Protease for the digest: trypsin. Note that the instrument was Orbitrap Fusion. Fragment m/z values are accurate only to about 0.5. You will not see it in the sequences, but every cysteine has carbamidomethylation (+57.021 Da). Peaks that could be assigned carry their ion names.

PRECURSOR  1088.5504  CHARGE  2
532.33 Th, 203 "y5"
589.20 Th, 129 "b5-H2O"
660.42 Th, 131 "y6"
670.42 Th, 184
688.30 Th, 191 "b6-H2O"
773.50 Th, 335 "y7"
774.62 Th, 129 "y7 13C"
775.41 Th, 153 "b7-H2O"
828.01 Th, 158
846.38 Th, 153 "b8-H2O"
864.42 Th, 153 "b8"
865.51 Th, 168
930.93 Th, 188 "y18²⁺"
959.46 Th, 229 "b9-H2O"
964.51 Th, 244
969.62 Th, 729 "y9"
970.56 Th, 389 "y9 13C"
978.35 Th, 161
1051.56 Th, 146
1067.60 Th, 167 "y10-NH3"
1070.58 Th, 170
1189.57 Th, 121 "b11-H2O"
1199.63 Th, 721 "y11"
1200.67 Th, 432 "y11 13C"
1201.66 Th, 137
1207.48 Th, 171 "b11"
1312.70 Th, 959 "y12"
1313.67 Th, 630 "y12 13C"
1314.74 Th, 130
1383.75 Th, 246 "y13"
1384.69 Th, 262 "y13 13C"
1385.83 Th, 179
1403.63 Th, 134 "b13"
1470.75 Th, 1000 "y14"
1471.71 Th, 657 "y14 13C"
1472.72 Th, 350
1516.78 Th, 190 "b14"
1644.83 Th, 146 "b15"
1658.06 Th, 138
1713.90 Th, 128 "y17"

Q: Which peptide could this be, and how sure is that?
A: EWFGSVSALDDPVLQNIASK - 99%